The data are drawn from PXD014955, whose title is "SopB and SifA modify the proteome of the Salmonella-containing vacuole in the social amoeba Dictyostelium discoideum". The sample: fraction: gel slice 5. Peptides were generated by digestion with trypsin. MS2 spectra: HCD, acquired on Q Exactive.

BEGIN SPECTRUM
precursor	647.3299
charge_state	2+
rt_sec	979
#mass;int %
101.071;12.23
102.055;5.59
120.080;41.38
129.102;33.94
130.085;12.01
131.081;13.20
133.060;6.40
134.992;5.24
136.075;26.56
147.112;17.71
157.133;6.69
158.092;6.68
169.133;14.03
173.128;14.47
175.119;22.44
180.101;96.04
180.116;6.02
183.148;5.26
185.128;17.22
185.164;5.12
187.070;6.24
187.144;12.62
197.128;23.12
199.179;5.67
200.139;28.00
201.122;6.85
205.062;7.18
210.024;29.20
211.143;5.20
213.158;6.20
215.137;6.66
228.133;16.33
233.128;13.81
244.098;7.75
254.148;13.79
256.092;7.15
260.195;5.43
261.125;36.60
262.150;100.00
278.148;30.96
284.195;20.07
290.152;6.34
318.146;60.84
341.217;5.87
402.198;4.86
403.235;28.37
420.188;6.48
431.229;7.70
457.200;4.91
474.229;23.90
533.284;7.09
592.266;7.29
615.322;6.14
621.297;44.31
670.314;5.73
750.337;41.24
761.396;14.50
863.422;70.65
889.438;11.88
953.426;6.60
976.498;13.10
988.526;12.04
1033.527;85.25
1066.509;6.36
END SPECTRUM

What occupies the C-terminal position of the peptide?
Residue: arginine (R).

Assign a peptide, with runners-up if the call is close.
LM(+15.99)GLLEFPDSR
Confidence: confident

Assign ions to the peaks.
{"y2": 262.150, "y9": 1033.527, "y7": 863.422, "b3": 318.146, "y5": 621.297, "imm(F)": 120.080, "y6": 750.337, "b2": 261.125, "a4": 403.235, "y4": 474.229, "b2-CH4SO": 197.128, "y1": 175.119, "internal-GLL": 284.195, "a2": 233.128, "b3-CH4SO": 254.148, "y8": 976.498, "b4": 431.229, "internal-M(+15.99)G": 205.062, "y1-NH3": 158.092, "a3": 290.152, "precursor-CH4SO++": 615.322, "imm(E)": 102.055, "y4-NH3": 457.200}

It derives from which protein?
RNA-binding region RNP-1 domain-containing protein (DDB_G0278105, Q54YS7, Dictyostelium discoideum), residues 473 to 483.

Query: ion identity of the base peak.
Ion y2 is the peak at m/z 262.150: the last 2 residues (SR), charge 1+.

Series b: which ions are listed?
b2, b3 and b4.